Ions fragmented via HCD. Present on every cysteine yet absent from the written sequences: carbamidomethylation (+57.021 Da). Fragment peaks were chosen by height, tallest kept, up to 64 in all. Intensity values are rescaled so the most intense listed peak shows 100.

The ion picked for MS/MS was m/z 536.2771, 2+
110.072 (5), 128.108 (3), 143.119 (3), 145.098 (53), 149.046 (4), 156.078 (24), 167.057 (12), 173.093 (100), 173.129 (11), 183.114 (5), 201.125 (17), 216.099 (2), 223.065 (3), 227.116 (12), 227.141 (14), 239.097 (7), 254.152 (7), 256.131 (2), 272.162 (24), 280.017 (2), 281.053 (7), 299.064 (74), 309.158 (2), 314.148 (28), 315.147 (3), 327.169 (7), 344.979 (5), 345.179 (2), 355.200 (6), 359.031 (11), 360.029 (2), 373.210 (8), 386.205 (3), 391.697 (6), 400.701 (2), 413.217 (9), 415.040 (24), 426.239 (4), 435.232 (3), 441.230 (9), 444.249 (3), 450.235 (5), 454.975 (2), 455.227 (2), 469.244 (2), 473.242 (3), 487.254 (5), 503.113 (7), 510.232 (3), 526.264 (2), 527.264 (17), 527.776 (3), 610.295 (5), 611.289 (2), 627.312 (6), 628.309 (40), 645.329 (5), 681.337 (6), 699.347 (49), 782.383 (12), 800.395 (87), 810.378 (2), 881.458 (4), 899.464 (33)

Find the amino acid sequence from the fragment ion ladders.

The precursor m/z of 536.2771 at charge 2+ translates to a neutral mass of 1070.540 Da.

From a start of water plus a proton (19.018), the y ions read from the C-terminal end:
y1 156.078: +137.060 = H
y2 227.116: +71.038 = A
y3 314.148: +87.032 = S
y4 413.217: +99.069 = V
y5 527.264: +114.047 = N
y6 628.309: +101.045 = T
y7 699.347: +71.038 = A
y8 800.395: +101.048 = T
y9 899.464: +99.069 = V
From the final y ion to the full peptide (MH+): 172.08 = tentatively A + T, order unknown

In the b series, reading runs from the N-terminus and begins at a proton (1.007):
b2 173.093: +172.086 = tentatively A + T, order unknown
b3 272.162: +99.069 = V
b4 373.210: +101.048 = T
b5 444.249: +71.039 = A

So far the sequence reads {172.086}VTATNVSAH, with masses in place of the unread parts.

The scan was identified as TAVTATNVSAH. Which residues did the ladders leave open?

172.086 Da is TA, whose residues add up to 172.085.
Calculated mass 1070.536 Da; observed 1070.540 Da.

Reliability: high
Fragment assignments:
173.093 b2
800.395 y8
145.098 a2
699.347 y7
628.309 y6
899.464 y9
314.148 y3
156.078 y1
272.162 b3
201.125 int VT
527.264 y5
782.383 y8-H2O
227.116 y2
173.129 int VT-CO
441.230 y9-H2O²⁺
413.217 y4
373.210 b4
254.152 b3-H2O
681.337 y7-H2O
355.200 b4-H2O
391.697 y8-H2O²⁺
610.295 y6-H2O
110.072 imm. H
450.235 y9²⁺
183.114 int VT-H2O
881.458 y9-H2O
426.239 b5-H2O
386.205 int ATNV
444.249 b5
510.232 y5-NH3
400.701 y8²⁺
216.099 int TN